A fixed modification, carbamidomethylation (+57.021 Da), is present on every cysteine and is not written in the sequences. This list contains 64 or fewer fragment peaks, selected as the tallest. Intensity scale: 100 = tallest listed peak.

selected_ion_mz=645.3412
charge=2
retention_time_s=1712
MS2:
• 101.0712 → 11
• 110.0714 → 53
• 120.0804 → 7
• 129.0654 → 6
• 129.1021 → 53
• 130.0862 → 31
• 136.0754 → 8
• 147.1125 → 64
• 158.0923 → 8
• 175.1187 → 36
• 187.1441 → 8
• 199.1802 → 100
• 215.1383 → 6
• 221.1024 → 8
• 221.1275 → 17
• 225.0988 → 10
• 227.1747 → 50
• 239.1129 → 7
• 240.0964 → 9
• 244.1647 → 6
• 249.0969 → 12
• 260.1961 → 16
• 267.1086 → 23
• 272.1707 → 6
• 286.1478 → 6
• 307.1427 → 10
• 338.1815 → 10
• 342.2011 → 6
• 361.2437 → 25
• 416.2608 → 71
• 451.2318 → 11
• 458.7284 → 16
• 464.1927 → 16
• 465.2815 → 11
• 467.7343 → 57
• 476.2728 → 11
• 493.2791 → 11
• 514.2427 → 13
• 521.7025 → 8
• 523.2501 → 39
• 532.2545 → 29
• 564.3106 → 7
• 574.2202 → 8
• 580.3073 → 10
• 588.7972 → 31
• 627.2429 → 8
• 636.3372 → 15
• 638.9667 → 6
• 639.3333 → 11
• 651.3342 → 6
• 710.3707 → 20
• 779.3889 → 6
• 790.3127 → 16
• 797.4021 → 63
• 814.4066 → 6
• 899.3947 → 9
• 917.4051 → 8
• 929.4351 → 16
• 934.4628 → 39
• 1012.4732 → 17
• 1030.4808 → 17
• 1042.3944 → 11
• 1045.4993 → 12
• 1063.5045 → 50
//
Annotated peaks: 147.1125 -> y1 +K | 260.1961 -> y2 +I | 361.2437 -> y3 +T | 476.2728 -> y4 +D | 639.3333 -> y5 +Y | 710.3707 -> y6 +A | 797.4021 -> y7 +S | 934.4628 -> y8 +H | 467.7343 -> y8(2+) | 1063.5045 -> y9 +E | 532.2545 -> y9(2+) | 588.7972 -> y10(2+) +I | 227.1747 -> b2 +II | 493.2791 -> b4 +EH | 580.3073 -> b5 +S | 814.4066 -> b7 +AY | 929.4351 -> b8 +D | 1030.4808 -> b9 +T | 129.1021 -> y1-H2O | 130.0862 -> y1-NH3 | 779.3889 -> y7-H2O | 458.7284 -> y8-H2O(2+) | 1045.4993 -> y9-H2O | 523.2501 -> y9-H2O(2+) | 1012.4732 -> b9-H2O | 199.1802 -> a2 | 465.2815 -> a4 | 636.3372 -> prec-H2O(2+) | 187.1441 -> int TI-CO | 215.1383 -> int TI | 225.0988 -> int HS | 239.1129 -> int EH-CO | 249.0969 -> int EH-H2O | 267.1086 -> int EH | 110.0714 -> imm. H | 136.0754 -> imm. Y
Assignment: IIEHSAYDTIK, 99%
Modifications: none
Precursor error: +1.2 ppm
Intensity explained: 73%
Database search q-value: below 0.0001
Protein match: Isocitrate dehydrogenase [NAD] subunit, mitochondrial (100115212, A0A7M7Q8T7)
Location: 334-344
Taxon: Nasonia vitripennis
Stretches of unproven order: none

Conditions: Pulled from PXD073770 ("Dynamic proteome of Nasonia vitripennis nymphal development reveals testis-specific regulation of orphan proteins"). This one is from Nasonia vitripennis. Digest: trypsin. The mass spectrometer was Q Exactive HF.